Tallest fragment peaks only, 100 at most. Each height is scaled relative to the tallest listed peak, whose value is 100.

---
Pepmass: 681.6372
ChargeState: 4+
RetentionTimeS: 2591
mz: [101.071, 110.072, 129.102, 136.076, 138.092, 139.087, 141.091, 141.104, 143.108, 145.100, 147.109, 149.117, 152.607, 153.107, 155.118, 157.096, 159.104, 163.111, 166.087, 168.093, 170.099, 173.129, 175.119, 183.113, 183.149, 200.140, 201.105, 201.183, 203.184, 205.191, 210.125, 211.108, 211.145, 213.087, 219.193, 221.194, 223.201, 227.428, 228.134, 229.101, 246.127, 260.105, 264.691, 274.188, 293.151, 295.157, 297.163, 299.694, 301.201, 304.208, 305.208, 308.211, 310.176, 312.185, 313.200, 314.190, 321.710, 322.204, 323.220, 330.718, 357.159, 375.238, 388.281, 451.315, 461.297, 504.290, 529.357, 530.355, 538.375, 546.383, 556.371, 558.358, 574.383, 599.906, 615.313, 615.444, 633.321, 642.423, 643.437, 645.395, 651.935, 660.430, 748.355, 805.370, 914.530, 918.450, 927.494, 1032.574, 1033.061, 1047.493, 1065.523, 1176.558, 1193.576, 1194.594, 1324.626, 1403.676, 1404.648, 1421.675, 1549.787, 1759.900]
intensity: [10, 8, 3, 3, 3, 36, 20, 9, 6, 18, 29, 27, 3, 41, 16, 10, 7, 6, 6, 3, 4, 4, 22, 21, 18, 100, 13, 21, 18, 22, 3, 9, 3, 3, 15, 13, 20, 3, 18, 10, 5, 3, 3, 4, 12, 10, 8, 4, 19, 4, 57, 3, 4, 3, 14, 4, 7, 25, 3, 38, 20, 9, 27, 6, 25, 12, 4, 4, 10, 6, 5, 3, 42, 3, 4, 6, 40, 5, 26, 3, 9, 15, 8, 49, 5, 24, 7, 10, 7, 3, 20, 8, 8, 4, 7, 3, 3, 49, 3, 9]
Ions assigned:
- 175.119: y1
- 274.188: y2
- 375.238: y3
- 633.321: y5
- 748.355: y6
- 805.370: y7
- 918.450: y8
- 1065.523: y9
- 1193.576: y10
- 1324.626: y11
- 1421.675: y12
- 927.494: y13++
- 1032.574: y15++
- 228.134: b2
- 660.430: b3
- 330.718: b3++
- 651.935: b6++
- 615.313: y5-H2O
- 1047.493: y9-H2O
- 1176.558: y10-NH3
- 1403.676: y12-H2O
- 1404.648: y12-NH3
- 210.125: b2-H2O
- 211.108: b2-NH3
- 642.423: b3-H2O
- 321.710: b3-H2O++
- 322.204: b3-NH3++
- 643.437: b6-NH3++
- 200.140: a2
- 357.159: int PMQ
- 101.071: imm(Q)
Peptide candidates:
1. NLK[iTRAQ8plex]PIK[iTRAQ8plex]PMQFLGDEETVR - firm
Calculated monoisotopic mass: 2722.5301 Da
Error: -3.8 ppm
Share of listed intensity explained: 42%
Bonds covered: 14 of 17
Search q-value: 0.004
Source protein: Phosphoglycerate mutase (PGAM1, A0A452FR97)
Measured neutral mass: 2722.520 Da

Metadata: In terms of species, the sample is from Capra hircus. Recorded for this sample: strain: Anhui white goat; material: ovary; itraq mix: prepubertal and pubertal ovaries. The digesting enzyme was trypsin. Note that the instrument was Q Exactive HF.